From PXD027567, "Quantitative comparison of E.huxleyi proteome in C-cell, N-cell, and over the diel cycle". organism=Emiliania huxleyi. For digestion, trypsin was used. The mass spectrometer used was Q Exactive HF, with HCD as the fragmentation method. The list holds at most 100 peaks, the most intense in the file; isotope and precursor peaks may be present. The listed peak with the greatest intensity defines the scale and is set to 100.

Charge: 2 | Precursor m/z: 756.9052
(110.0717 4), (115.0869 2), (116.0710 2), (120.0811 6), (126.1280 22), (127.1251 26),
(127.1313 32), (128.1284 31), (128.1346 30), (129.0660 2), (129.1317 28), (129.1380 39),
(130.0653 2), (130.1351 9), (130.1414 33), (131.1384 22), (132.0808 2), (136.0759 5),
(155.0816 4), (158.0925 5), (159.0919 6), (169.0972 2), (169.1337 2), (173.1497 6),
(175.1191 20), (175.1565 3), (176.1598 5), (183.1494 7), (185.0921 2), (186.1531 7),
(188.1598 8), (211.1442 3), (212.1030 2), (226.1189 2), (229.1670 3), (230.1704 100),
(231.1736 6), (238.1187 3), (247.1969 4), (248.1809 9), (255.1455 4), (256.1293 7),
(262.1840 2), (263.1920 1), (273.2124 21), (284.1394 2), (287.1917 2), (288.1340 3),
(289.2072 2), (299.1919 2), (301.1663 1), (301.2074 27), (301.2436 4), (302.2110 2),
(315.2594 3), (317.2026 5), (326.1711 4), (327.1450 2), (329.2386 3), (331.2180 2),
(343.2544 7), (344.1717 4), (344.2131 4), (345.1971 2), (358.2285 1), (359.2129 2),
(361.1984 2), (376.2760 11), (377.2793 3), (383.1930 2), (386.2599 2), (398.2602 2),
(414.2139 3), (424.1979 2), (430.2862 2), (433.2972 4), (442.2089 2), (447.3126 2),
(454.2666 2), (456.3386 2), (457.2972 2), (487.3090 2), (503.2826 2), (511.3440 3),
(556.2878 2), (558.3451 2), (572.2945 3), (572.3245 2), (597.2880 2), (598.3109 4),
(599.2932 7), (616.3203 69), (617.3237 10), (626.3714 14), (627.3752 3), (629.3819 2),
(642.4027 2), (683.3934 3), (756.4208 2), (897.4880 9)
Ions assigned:
126.1280 → reporter
127.1251 → reporter
127.1313 → reporter
128.1284 → reporter
128.1346 → reporter
129.1317 → reporter
129.1380 → reporter
130.1351 → reporter
130.1414 → reporter
131.1384 → reporter
158.0925 → y1-NH3
159.0919 → imm. W
175.1191 → y1
230.1704 → tag ion
231.1736 → tag ion isotope
238.1187 → int PGT-H2O
256.1293 → int PGT
273.2124 → a1
301.2074 → b1
302.2110 → b1 isotope
326.1711 → int PLD
344.1717 → y2-NH3
361.1984 → y2
383.1930 → int PLDG
398.2602 → b2
442.2089 → int PGTW
511.3440 → b3
597.2880 → int PLDGVD
598.3109 → y5-H2O
599.2932 → y5-NH3
616.3203 → y5
617.3237 → y5 isotope
626.3714 → b4
627.3752 → b4 isotope
683.3934 → b5
897.4880 → b7
Proposed peptides:
  [+229.1629]-APLDGVDPGTWR (prob. 99%)
Monoisotopic mass: 1511.7935 Da; Error: +1.5 ppm; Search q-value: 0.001; Source protein: 3-keto-5-aminohexanoate cleavage enzyme (EMIHUDRAFT_108586, R1G3F2); Precursor neutral mass: 1511.796 Da; Order not fixed by the main ion series: V6-D7, P8-T10